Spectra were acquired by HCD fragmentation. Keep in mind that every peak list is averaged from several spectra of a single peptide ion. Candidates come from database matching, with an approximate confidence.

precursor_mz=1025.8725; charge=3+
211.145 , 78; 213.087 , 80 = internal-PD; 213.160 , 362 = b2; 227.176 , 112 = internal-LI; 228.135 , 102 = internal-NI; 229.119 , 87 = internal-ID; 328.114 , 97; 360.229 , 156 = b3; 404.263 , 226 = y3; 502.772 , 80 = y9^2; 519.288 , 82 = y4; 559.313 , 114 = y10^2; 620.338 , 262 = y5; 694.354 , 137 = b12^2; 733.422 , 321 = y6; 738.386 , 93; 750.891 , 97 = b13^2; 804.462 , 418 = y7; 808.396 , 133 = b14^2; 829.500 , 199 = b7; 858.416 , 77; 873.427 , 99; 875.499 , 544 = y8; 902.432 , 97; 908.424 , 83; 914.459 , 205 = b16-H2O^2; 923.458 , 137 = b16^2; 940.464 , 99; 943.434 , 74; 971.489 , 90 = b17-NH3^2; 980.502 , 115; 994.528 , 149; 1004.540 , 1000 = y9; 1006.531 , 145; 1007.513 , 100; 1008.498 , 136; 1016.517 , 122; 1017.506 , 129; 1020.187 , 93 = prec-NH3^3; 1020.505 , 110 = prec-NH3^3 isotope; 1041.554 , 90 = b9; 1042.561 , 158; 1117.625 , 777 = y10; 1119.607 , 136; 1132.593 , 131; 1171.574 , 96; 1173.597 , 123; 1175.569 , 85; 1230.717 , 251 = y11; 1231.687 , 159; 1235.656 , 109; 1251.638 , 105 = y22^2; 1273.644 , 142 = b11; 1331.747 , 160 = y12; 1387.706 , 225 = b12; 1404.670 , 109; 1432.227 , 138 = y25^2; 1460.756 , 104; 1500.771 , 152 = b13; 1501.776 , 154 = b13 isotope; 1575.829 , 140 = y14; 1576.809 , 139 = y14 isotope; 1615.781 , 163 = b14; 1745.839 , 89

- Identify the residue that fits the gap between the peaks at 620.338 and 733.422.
  A difference of 113.084 is observed; it matches leucine or isoleucine (L/I), residue mass 113.084.

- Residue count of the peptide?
  Residues: 27.

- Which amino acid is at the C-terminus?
  R = arginine.

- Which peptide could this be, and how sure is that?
  IVFVDVRPDTMNIDETLIEAAITDKTR
Confidence: 99%

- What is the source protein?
  dTDP-4-amino-4,6-dideoxygalactose transaminase (wecE, P27833), residues 95 to 121.